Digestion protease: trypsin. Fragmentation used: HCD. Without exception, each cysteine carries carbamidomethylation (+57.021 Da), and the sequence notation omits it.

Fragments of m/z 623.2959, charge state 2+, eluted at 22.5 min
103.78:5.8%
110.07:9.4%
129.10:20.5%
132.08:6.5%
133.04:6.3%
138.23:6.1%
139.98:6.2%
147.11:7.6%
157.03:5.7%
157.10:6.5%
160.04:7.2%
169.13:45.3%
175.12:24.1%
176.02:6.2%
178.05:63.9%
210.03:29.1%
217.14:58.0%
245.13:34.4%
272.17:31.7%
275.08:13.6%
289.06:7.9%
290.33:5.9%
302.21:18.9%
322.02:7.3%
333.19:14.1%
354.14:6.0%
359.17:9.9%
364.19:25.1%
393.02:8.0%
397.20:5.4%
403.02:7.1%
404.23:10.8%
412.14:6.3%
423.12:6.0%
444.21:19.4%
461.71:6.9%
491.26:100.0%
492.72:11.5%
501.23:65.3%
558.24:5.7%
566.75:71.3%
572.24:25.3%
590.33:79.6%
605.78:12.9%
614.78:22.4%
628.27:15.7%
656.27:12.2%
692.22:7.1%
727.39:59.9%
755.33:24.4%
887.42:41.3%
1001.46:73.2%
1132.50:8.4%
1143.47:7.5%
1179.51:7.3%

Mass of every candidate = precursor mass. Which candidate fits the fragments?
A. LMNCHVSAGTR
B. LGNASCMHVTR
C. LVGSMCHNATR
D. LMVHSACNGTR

Answer A: LMNCHVSAGTR. Tally of matched b and y ions: 17 for A, 3 for B, 3 for C and 7 for D.

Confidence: confident
Assignments:
110.07: immonium H
133.04: immonium C(cam)
175.12: y1
217.14: a2
245.13: b2
275.08: internal NC
333.19: y3
359.17: b3
364.19: y7++
404.23: y4
412.14: internal NCH
444.21: y8++
491.26: y5
492.72: y9-NH3++
501.23: y9++
558.24: y10-NH3++
566.75: y10++
590.33: y6
614.78: precursor-NH3++
628.27: a5
656.27: b5
727.39: y7
755.33: b6
887.42: y8
1001.46: y9
1132.50: y10